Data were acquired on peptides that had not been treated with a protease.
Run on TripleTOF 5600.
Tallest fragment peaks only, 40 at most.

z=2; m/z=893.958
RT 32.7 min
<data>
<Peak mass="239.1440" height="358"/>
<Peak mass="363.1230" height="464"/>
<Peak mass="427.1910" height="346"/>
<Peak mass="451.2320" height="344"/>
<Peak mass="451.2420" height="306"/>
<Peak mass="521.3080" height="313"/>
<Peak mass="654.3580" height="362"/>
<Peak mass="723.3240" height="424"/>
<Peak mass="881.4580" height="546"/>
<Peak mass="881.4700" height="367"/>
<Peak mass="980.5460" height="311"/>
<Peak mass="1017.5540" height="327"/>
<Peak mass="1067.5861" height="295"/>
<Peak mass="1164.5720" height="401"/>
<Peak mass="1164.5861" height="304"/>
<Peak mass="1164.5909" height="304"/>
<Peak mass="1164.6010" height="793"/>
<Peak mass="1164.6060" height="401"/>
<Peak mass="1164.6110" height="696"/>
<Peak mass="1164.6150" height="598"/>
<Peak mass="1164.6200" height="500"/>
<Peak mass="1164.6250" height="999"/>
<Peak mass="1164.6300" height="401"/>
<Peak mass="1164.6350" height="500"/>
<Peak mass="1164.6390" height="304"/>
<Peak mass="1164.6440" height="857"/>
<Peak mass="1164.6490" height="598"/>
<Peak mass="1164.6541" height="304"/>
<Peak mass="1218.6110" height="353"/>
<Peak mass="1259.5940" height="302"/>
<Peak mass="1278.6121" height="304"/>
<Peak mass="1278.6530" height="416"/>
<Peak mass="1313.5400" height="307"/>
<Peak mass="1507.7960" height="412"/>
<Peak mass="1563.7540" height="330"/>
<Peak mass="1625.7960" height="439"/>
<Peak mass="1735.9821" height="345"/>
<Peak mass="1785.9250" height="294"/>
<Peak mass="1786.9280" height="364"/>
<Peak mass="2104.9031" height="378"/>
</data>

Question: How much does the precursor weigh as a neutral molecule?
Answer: M = (m/z − 1.00728) × 2 = 1785.901 Da.

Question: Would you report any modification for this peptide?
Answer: Reportable modification: yes; oxidation on M4.

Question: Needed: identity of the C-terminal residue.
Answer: Phenylalanine (F)

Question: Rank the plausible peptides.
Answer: FITM(+15.99)NPSVVQRAFGGF, very strong

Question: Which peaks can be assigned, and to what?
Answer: 427.19: y4 | 654.36: y6 | 881.46: y8 | 980.55: y9 | 1067.59: y10 | 1164.62: y11 | 1278.65: y12 | 1507.80: b13 | 1786.93: p

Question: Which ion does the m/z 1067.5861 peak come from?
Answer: m/z 1067.5861: y10, the last 10 residues (SVVQRAFGGF), charge 1+.

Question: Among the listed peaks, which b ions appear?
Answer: b13.